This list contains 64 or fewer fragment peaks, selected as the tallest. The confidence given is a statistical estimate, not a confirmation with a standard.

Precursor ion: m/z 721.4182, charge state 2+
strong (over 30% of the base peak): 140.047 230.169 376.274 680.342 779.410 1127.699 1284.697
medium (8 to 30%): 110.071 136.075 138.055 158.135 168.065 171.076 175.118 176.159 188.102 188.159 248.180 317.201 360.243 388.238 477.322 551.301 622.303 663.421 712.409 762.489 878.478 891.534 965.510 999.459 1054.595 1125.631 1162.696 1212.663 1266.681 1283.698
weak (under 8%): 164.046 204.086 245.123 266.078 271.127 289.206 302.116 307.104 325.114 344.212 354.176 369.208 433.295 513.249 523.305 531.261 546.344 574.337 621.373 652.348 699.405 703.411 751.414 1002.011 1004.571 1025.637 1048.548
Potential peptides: {"[+229.1629]-SAYEVVSTK[+229.1629]": "99%"}
PTMs: a TMT 6/10/11-plex tag on the N-terminus and a TMT 6/10/11-plex tag on K9
Theoretical neutral mass: 1440.8230 Da
Mass error: -0.8 ppm
Bonds covered: 8 of 8
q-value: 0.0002
Measured neutral mass: 1440.822 Da
Order not fixed by the main ion series: none
Fragment matches: 230.169 -> whole tag | 680.342 -> b4 | 779.410 -> b5 | 376.274 -> y1 | 878.478 -> b6 | 663.421 -> y4 | 317.201 -> b1 | 388.238 -> b2 | 136.075 -> Y immonium | 551.301 -> b3 | 712.409 -> p-18^2+ | 762.489 -> y5 | 477.322 -> y2 | 891.534 -> y6 | 1054.595 -> y7 | 360.243 -> a2 | 1125.631 -> y8 | 965.510 -> b7 | 523.305 -> a3 | 289.206 -> a1 | 751.414 -> a5 | 652.348 -> a4 | 1048.548 -> b8-18 | 546.344 -> y3-18

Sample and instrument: The sample derives from Nematostella vectensis. Recorded for this sample: material: decellularized mesoglea (extracellular matrix). The peptides come from proteins digested with trypsin. The peptides were measured on Q Exactive.